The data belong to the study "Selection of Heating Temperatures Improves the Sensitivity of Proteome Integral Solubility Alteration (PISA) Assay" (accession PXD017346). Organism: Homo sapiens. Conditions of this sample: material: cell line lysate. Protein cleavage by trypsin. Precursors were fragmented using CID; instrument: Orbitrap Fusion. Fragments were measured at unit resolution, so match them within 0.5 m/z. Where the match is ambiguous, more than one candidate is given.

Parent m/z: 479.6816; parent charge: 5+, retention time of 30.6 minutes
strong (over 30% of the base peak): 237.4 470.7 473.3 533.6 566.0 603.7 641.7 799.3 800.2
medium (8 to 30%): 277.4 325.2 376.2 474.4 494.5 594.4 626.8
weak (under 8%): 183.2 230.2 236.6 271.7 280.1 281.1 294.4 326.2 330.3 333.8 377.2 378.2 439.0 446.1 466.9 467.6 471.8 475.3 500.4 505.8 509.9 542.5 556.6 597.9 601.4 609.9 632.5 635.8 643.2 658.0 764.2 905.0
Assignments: 376.2 (y1) | 473.3 (y2) | 237.4 (y2++) | 764.2 (b12++) | 799.3 (b13++) | 377.2 (y1 iso1) | 474.4 (y2 iso1)
First choice: [+229.1629]-VAPEEHPVLLT[-18.0106]EAPLNPK[+229.1629] (very low); alternatively [+229.1629]-VAPEEHPVLLTE[-18.0106]APLNPK[+229.1629] (very low)
Same sequence; the site is what is uncertain.